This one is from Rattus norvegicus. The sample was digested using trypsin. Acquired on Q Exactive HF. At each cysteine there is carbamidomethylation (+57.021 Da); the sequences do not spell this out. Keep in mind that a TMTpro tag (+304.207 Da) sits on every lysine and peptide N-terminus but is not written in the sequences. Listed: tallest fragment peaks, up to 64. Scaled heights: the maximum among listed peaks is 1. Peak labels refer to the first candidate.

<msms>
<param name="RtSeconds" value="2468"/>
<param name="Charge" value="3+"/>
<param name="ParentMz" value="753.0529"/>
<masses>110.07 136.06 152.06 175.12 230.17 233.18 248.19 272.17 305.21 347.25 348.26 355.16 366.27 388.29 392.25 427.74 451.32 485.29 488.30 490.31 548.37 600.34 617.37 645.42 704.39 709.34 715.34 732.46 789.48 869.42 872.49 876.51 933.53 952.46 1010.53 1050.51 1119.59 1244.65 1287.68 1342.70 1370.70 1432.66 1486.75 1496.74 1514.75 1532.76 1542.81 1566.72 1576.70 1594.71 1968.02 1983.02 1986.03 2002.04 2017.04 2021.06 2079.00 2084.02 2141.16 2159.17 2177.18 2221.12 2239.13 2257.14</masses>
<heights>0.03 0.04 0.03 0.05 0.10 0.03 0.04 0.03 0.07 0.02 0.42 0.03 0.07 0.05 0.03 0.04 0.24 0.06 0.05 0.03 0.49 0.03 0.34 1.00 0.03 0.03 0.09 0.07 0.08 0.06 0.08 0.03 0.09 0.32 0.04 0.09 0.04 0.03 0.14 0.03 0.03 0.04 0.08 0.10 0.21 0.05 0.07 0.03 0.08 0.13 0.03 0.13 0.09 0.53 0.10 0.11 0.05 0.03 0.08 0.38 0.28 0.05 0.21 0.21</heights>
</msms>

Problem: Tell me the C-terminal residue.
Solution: Lysine (K)

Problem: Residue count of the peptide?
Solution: It contains 17 residues.

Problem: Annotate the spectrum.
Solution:
y3	645.42
y2	548.37
b3-H3PO4	617.37
b6-H2O	952.46
y1	451.32
prec	2257.14
b14-H3PO4	1514.75
y11	1287.68
b14-H2O	1594.71
y7	933.53
b3	715.34
b6-H3PO4	872.49
y5	789.48
y14	1542.81
intact tag	305.21
y4	732.46
b5	869.42
y9	1119.59
b1	392.25
y6	876.51
b12-H3PO4	1370.70
int(PAGE)	355.16

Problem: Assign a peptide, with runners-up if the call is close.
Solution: SRS(ph)PGTPAGEGSGSPPK (confidence 98%)

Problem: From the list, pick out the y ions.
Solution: y1, y2, y3, y4, y5, y6, y7, y9, y11 and y14.

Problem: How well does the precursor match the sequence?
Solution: The calculated m/z is 753.0538, so the error is -1.2 ppm.

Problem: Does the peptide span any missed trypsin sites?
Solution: Count: 1. Location: after R2.